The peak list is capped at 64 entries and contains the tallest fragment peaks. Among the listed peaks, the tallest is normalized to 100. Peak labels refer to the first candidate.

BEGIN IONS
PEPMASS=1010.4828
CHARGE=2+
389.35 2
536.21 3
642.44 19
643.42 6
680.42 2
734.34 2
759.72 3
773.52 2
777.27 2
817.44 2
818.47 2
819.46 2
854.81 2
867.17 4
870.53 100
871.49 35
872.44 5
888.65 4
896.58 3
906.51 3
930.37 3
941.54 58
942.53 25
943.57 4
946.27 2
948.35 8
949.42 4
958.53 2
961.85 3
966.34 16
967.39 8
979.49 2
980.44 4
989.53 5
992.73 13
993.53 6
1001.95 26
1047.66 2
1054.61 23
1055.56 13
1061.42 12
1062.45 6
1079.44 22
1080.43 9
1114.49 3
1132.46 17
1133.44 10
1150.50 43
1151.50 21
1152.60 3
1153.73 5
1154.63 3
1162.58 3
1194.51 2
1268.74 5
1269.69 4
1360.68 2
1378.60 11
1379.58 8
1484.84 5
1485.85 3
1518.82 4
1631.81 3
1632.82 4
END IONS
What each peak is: y_3 = 389.35, b_5 = 536.21, y_6 = 642.44, y_6 isotope = 643.42, b_7-H2O = 734.34, y_7 = 773.52, b_8 = 867.17, y_8 = 870.53, y_8 isotope = 871.49, y_17++ = 888.65, y_9 = 941.54, y_9 isotope = 942.53, b_9-H2O = 948.35, b_9-H2O isotope = 949.42, b_9 = 966.34, b_9 isotope = 967.39, y_10 = 1054.61, y_10 isotope = 1055.56, b_10-H2O = 1061.42, b_10 = 1079.44, b_10 isotope = 1080.43, b_11-H2O = 1132.46, b_11-H2O isotope = 1133.44, b_11 = 1150.50, b_11 isotope = 1151.50, y_11 = 1153.73, y_11 isotope = 1154.63, y_12 = 1268.74, y_12 isotope = 1269.69, b_13-H2O = 1360.68, b_13 = 1378.60, b_13 isotope = 1379.58, y_14 = 1484.84, y_14 isotope = 1485.85
Candidate: DESGFSEDVLAPMPGVIEK (0.99)
PTMs: none
Precursor error: +0.2 ppm
Bonds covered: 10 of 18
Residues the ladder does not order: D1-E2, S3-F5, S6-E7, P14-V16, I17-K19

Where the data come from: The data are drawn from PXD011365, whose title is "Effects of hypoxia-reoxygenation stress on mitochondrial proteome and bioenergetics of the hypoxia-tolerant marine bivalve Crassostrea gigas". Source organism: Magallana gigas. Conditions of this sample: material: gill mitochondria; extract: phosphoprotein-enriched mitochondrial proteins. enzyme=trypsin. Expect fragment mass errors of up to 0.5 m/z.